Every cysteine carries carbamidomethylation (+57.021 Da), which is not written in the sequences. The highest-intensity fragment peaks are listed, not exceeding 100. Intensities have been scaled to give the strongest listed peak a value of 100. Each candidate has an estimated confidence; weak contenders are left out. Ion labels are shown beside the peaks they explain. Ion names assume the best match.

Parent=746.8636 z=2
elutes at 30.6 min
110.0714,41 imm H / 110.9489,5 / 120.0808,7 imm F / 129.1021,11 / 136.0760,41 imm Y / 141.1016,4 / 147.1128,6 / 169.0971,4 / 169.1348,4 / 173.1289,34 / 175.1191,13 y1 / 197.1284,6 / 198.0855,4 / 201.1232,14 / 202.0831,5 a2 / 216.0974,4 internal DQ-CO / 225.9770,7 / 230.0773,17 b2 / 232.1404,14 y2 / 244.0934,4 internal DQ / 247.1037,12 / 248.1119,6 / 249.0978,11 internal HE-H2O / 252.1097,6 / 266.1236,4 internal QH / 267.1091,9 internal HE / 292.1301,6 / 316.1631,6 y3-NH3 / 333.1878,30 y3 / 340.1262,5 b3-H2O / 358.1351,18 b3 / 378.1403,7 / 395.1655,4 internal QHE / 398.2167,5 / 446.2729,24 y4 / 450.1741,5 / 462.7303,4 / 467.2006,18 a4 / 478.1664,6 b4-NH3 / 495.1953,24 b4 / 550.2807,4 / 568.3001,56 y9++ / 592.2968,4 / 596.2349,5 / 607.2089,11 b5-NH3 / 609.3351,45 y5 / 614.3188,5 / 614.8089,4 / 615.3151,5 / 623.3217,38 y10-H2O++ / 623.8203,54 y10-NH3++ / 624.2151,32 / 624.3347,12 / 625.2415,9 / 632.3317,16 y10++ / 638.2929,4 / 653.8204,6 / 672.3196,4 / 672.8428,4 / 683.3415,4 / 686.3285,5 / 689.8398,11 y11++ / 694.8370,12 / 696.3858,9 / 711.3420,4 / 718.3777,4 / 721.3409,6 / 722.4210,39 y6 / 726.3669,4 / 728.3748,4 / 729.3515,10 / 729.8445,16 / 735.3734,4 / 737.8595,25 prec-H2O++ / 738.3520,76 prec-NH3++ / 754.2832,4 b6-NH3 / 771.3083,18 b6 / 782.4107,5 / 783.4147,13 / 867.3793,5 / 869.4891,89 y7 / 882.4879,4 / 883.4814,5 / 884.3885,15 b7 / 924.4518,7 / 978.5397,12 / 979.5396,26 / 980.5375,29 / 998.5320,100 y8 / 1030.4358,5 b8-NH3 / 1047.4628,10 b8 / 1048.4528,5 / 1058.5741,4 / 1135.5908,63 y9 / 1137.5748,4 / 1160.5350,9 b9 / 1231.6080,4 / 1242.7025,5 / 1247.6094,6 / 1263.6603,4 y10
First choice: NDQHEFLYITGR
Confidence: 0.99
Elemental formula: C66H97N19O21
Calculated monoisotopic mass: 1491.7106 Da
Precursor mass error: +1.3 ppm
Bonds covered: 11 of 11
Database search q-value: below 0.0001
Precursor neutral mass: 1491.713 Da

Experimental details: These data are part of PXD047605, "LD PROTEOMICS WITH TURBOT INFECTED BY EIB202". The sample under study is from Scophthalmus maximus. Conditions of this sample: material: liver lipid droplets; time: 48 hours post-injection; treatment: PBS injection (control). Digested with trypsin. The instrument was Q Exactive HF, and the fragmentation method was HCD.